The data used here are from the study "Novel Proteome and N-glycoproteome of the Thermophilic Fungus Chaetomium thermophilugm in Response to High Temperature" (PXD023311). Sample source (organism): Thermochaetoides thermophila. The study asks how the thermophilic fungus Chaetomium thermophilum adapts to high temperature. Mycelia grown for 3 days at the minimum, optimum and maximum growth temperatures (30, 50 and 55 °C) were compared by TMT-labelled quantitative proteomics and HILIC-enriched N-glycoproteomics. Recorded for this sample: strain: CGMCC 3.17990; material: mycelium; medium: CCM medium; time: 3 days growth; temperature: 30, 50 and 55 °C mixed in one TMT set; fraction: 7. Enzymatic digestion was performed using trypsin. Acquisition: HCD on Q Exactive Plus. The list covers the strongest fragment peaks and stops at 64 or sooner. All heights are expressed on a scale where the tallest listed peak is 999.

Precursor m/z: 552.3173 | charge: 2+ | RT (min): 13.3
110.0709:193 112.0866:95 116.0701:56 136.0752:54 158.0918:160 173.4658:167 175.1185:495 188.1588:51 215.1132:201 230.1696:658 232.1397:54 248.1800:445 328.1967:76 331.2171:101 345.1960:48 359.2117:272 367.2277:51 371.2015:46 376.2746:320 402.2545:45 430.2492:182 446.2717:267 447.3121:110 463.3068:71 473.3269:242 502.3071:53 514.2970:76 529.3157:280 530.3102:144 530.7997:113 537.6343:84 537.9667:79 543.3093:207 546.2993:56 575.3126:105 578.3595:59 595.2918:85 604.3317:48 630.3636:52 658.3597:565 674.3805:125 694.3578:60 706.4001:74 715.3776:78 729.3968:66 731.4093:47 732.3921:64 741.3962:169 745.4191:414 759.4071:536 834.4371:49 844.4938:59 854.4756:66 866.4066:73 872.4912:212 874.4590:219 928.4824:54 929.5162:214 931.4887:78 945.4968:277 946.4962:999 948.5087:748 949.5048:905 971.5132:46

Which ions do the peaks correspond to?
ion	m/z
intact tag	230.1696
b4+	658.3597
b5+	759.4071
y1+	175.1185
y7+	745.4191
b3+	529.3157
b1+	359.2117
y4+	446.2717
b7+	929.5162
b6+	872.4912
precursor-H2O++	543.3093
y2-NH3+	215.1132
b2+	430.2492
b5-H2O+	741.3962
y1-NH3+	158.0918
y6+	674.3805
y5+	575.3126
a1+	331.2171
immonium R-NH3	112.0866
y3-NH3+	328.1967
b6-H2O+	854.4756
a6+	844.4938
y2+	232.1397
a4+	630.3636
a5+	731.4093
a2+	402.2545

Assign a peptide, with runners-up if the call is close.
[TMT6plex]-EAVETLGR (prob. 99%)

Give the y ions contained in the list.
y1, y2, y4, y5, y6 and y7.

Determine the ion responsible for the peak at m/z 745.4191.
The signal at m/z 745.4191 corresponds to y7+, namely the last 7 residues (AVETLGR), charge 1+.

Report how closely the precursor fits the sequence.
Calculation gives m/z 552.3165, hence an error of +1.4 ppm.